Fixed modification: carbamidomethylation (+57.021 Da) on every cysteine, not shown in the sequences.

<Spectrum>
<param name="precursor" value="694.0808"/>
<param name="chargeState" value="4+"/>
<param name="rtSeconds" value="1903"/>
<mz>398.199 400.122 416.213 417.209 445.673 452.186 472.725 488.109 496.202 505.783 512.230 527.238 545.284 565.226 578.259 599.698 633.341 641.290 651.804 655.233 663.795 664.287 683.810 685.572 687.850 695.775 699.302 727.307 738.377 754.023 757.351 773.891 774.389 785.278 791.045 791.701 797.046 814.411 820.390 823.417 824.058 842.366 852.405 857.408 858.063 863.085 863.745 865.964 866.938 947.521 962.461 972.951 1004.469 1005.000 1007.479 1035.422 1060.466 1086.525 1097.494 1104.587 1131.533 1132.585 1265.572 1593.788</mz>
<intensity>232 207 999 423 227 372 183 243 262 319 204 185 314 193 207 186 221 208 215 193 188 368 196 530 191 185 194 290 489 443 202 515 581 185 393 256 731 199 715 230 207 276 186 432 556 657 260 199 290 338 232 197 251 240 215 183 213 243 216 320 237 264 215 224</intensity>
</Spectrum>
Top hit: GEQAQDHFQSVASQSYRPLEVPDGK
Confidence in the match: probable, 90%
Close rivals: none
Modified residues: none
Molecular formula: C119H181N35O42
Calculated mass: 2772.3103 Da
Precursor mass error: -5.8 ppm
Explained intensity: 33%
Cleavages seen: 10 of 24
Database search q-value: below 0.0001
Precursor neutral mass: 2772.294 Da
Fragment matches:
* 416.213 = y4
* 820.390 = y22 3+
* 863.085 = y23 3+
* 774.389 = y14 2+ isotope
* 773.891 = y14 2+
* 738.377 = y13 2+
* 857.408 = b23 3+
* 452.186 = int. AQDH
* 505.783 = y9 2+
* 866.938 = y16 2+
* 398.199 = y4-H2O
* 823.417 = y15 2+
* 641.290 = b12-NH3 2+
* 757.351 = b14 2+
* 814.411 = y15-H2O 2+

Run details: Recorded for this sample: organism: Macaca fascicularis; material: sperm. The sample was digested using trypsin. Run on timsTOF Pro.